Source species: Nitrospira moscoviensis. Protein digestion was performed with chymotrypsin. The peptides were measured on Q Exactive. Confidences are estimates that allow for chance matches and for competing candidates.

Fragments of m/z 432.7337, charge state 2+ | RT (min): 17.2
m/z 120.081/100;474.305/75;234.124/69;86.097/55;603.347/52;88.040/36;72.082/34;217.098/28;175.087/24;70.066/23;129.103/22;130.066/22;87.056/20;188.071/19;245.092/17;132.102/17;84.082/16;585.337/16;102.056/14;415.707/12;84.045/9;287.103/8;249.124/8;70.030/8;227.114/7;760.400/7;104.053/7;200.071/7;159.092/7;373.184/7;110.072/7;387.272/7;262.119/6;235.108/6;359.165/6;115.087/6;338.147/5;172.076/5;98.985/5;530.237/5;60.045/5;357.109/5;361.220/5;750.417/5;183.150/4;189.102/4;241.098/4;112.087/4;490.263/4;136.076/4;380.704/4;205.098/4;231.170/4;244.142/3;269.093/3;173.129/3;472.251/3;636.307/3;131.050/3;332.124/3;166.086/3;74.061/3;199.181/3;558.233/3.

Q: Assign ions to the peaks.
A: 132.102 y1 | 231.170 y2 | 387.272 y3 | 474.305 y4 | 603.347 y5 | 750.417 y6 | 262.119 b2 | 585.337 y5-H2O | 245.092 b2-NH3 | 87.056 a1 | 234.124 a2 | 244.142 SR internal | 373.184 ESR internal | 472.251 ESRV internal | 60.045 imm S | 72.082 imm V | 84.045 imm E-H2O | 86.097 imm L/I | 102.056 imm E | 112.087 imm R-NH3 | 120.081 imm F

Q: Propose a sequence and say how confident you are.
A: NFESRVL (0.99)

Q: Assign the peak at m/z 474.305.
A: At m/z 474.305 the ion is y4, which denotes the last 4 residues (SRVL), charge 1+.

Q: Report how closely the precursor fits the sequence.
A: Calc. m/z 432.7323, error +3.2 ppm.

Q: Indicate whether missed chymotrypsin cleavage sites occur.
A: 1 found, after F2.